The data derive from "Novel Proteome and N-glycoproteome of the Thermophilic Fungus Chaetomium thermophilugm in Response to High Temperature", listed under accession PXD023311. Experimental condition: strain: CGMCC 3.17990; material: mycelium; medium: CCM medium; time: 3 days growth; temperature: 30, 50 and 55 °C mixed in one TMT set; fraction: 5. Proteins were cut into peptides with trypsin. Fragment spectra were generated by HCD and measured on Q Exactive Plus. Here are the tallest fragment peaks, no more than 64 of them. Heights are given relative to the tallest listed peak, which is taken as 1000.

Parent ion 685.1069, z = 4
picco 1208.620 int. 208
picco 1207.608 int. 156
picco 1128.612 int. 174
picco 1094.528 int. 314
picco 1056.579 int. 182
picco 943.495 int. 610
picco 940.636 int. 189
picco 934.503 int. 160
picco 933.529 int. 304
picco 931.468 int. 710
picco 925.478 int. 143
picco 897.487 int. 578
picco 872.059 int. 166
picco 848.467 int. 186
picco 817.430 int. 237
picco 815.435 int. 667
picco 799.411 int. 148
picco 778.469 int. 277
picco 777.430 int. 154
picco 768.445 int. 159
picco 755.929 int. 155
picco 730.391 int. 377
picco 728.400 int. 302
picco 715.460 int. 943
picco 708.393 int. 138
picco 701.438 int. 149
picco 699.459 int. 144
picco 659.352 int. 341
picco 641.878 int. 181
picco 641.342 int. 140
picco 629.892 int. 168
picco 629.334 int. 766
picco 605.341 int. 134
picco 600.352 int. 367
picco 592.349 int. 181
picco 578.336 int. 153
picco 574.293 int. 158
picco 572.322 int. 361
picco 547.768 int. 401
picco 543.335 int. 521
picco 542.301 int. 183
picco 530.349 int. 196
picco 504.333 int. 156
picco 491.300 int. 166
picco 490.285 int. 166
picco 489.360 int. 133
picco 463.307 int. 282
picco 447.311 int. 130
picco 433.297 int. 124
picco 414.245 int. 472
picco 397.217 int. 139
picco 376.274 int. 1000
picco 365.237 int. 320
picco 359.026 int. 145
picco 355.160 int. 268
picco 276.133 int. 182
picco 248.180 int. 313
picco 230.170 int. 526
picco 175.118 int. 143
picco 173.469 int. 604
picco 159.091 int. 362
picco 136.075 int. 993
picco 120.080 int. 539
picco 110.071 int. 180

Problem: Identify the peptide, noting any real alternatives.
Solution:
* (tmt)-VAGDSASNYLFQQALQSVSQPAAR [99%]

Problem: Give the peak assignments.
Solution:
120.080,Imm-F
136.075,Imm-Y
175.118,y1
230.170,whole tag
276.133,int FQ
397.217,y4-NH3
414.245,y4
542.301,y5
572.322,b4
629.334,y6
641.342,b5-H2O
659.352,b5
728.400,y7
730.391,b6
799.411,b7-H2O
815.435,y8
817.430,b7
925.478,y9-H2O
931.468,b8
943.495,y9
1056.579,y10
1094.528,b9
1207.608,b10
1208.620,b10 isotope

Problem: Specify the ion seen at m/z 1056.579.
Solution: m/z 1056.579 is labelled y10, which refers to the last 10 residues (LQSVSQPAAR), charge 1+.

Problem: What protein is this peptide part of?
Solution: fumarate reductase (NADH) (CTHT_0054940, G0SBV6, Chaetomium thermophilum), residues 455 to 478.

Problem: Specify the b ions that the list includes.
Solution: b4, b5, b6, b7, b8, b9 and b10.